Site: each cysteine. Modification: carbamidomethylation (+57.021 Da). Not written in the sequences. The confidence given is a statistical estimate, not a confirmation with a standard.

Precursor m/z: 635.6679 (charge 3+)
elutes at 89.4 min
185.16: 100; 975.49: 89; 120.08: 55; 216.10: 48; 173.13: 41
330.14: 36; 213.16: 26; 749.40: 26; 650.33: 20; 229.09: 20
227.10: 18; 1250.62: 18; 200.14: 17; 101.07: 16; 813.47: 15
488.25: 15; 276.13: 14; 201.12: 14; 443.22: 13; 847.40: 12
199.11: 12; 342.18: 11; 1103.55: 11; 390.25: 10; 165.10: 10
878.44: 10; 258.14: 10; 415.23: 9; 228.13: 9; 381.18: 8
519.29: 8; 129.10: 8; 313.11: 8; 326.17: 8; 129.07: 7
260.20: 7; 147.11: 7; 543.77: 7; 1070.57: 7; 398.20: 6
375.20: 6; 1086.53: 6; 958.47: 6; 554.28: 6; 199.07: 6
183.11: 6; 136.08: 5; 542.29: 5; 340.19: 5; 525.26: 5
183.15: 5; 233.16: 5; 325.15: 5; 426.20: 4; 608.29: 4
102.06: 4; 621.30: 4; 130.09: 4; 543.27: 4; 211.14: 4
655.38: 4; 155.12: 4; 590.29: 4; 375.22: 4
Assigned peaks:
101.07  Imm-Q
102.06  Imm-E
120.08  Imm-F
129.10  y1-H2O
130.09  y1-NH3
147.11  y1
173.13  internal VT-CO
183.11  internal VT-H2O
185.16  a2
199.11  internal PE-CO
200.14  internal NI-CO
201.12  internal VT
213.16  b2
216.10  internal TN
227.10  internal PE
228.13  internal NI
229.09  internal NN
276.13  internal FQ
326.17  internal PEV
330.14  internal TNN
342.18  internal NNI
375.20  y6++
390.25  y3
443.22  internal TNNI
488.25  y8++
519.29  y4
525.26  b5-NH3
542.29  b5
543.27  y9-H2O++
543.77  y9-NH3++
650.33  y5
655.38  b6
749.40  y6
878.44  y7
958.47  y8-NH3
975.49  y8
1086.53  y9-NH3
1103.55  y9
1250.62  y10
Shortlist: {"LVTNNIFQPEVMERSK": 0.99}
Mods: none | Intensity explained: 82% | Cleavages seen: 11 of 15 | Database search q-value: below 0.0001 | Organism: Mus musculus | Precursor neutral mass: 1903.982 Da | Residues whose order the peaks leave open: L1-V2, T3-N5, R14-S15

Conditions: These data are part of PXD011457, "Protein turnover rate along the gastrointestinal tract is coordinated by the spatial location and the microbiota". The biological source of the sample is Mus musculus. Peptides were generated by digestion with trypsin. Fragment ions were generated by HCD.